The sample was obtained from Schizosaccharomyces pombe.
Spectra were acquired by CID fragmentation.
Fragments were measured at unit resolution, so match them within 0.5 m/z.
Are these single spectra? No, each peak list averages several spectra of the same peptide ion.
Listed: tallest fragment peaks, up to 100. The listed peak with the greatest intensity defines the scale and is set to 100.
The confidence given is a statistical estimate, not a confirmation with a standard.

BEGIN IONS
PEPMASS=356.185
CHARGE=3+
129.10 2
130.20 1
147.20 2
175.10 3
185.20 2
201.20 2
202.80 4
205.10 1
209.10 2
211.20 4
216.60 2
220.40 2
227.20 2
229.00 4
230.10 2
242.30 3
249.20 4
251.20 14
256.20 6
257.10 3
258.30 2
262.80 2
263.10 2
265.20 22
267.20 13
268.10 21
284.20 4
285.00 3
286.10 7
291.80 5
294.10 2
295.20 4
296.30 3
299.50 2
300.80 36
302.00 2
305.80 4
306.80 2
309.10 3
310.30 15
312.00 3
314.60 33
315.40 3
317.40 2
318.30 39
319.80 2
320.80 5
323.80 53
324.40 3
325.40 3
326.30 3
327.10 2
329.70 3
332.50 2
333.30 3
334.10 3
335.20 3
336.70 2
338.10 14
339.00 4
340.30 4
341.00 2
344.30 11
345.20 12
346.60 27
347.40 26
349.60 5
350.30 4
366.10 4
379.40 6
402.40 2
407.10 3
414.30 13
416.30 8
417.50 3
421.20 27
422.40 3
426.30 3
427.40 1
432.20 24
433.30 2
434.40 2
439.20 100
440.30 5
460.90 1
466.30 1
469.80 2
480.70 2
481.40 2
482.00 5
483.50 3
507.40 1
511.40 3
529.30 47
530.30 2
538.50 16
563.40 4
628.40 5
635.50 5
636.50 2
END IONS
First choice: KSESPVEYK
Certainty: almost certain, 99%
Modified residues: none; Explained intensity: 42%; Backbone bonds with an ion: 5 of 8; Order taken from the database: K1-E3, Y8-K9
Marked peaks: b5^2 265.20 | y2 310.30 | b6^2 314.60 | y5^2 318.30 | b3 345.20 | y3-H2O 421.20 | y3-H2O 13C 422.40 | b4 432.20 | b4 13C 433.30 | y3 439.20 | y3 13C 440.30 | b5 529.30 | b5 13C 530.30 | b6 628.40